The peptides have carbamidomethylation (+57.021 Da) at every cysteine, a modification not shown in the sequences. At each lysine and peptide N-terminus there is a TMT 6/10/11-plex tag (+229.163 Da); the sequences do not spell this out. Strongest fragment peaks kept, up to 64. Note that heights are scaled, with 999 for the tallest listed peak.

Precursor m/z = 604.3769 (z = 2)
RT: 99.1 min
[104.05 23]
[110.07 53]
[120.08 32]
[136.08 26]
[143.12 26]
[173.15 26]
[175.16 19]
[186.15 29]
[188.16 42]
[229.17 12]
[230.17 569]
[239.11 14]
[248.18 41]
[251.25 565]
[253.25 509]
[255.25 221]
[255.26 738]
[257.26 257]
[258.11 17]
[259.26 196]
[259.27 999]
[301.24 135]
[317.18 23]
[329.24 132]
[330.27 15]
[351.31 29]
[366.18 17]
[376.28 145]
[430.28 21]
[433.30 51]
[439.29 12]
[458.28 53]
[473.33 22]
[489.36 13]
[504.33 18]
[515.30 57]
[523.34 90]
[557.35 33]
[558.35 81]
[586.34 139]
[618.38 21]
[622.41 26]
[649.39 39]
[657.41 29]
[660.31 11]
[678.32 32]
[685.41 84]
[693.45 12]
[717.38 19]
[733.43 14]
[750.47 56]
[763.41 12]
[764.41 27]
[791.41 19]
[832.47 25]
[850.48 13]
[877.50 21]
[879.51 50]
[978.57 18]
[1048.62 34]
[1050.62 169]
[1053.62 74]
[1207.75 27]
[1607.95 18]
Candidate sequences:
1. VEGAVFK - 0.99
Error: +1.2 ppm; Explained intensity: 28%; Backbone bonds with an ion: 6 of 6; Organism: Mytilus galloprovincialis; Precursor neutral mass: 1206.739 Da; Order not shown by the fragments: none
Matched peaks:
| m/z | ion |
|---|---|
| 230.17 | tag ion |
| 376.28 | y1 |
| 586.34 | b4 |
| 301.24 | a1 |
| 329.24 | b1 |
| 523.34 | y2 |
| 685.41 | b5 |
| 558.35 | a4 |
| 515.30 | b3 |
| 750.47 | y5 |
| 458.28 | b2 |
| 879.51 | y6 |
| 120.08 | imm F |
| 657.41 | a5 |
| 1207.75 | prec |
| 622.41 | y3 |
| 832.47 | b6 |
| 430.28 | a2 |
| 693.45 | y4 |

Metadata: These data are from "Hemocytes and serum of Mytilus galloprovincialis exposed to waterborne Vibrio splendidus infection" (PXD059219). Species of origin: Mytilus galloprovincialis. Mediterranean mussels were challenged with waterborne Vibrio splendidus for 24 hours and hemolymph proteomes were compared with unchallenged controls. Hemocytes and serum were analysed separately, each as a TMT 10-plex of 5 control and 5 infected pools, fractionated into 8 high-pH fractions. Recorded for this sample: run type: fraction series; material: hemocytes; tmt mix: 5 control and 5 Vibrio splendidus infected pools; fraction: high pH fraction 5. Peptides were produced with trypsin as the protease. Instrument used: LTQ Orbitrap Elite.